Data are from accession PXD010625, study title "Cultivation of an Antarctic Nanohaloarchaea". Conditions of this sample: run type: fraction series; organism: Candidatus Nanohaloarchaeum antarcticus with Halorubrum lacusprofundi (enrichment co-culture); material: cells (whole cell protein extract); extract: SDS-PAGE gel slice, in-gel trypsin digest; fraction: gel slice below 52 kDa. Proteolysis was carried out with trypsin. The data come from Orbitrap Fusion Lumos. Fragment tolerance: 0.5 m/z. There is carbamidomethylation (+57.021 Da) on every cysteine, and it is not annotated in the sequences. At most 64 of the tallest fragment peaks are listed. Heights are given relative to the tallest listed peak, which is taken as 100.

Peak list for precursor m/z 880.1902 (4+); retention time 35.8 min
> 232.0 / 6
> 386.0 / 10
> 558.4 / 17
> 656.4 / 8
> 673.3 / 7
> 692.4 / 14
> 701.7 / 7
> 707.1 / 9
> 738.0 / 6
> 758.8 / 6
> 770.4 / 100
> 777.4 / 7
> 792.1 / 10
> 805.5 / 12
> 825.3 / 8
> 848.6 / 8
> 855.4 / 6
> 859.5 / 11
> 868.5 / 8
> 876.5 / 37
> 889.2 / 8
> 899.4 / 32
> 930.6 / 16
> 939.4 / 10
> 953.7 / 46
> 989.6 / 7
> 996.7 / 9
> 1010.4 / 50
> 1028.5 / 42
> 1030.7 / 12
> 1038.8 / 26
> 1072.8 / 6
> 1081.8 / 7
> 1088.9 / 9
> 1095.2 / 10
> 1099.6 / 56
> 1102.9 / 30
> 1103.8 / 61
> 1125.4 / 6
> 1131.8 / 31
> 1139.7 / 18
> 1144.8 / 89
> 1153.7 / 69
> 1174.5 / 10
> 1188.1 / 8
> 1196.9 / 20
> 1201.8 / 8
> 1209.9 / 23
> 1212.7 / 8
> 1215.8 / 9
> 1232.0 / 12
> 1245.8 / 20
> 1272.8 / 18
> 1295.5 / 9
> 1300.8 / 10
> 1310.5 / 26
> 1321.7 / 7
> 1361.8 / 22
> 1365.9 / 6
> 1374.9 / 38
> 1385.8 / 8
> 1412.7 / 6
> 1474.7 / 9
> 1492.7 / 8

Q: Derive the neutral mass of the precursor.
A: M = (m/z − 1.00728) × 4 = 3516.732 Da.

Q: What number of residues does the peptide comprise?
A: Its length is 30 residues.

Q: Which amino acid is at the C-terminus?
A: Arginine (R).

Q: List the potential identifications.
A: RWYSVLAPEQFDRQELGETLAEEPDQVVGR
Posterior probability: 0.99
Next best: none

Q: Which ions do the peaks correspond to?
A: 232.0 is y2, 558.4 is y5, 673.3 is y6, 770.4 is y7, 386.0 is y7++, 899.4 is y8, 1028.5 is y9, 1099.6 is y10, 1144.8 is y20++, 1321.7 is y23++, 692.4 is b5, 805.5 is b6, 876.5 is b7, 1492.7 is b12, 889.2 is b14++, 953.7 is b15++, 1010.4 is b16++, 1038.8 is b17++, 1102.9 is b18++, 1153.7 is b19++, 1245.8 is b21++, 1310.5 is b22++, 1374.9 is b23++, 656.4 is y6-NH3, 859.5 is b7-NH3, 1474.7 is b12-H2O, 1365.9 is b23-H2O++, 777.4 is a6

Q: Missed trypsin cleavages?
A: After R1 and R13; 2 in total.

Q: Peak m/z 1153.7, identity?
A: The ion at m/z 1153.7 is b19++, corresponding to the first 19 residues (RWYSVLAPEQFDRQELGET), charge 2+.

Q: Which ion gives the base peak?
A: The ion at m/z 770.4 is y7, corresponding to the last 7 residues (PDQVVGR), charge 1+.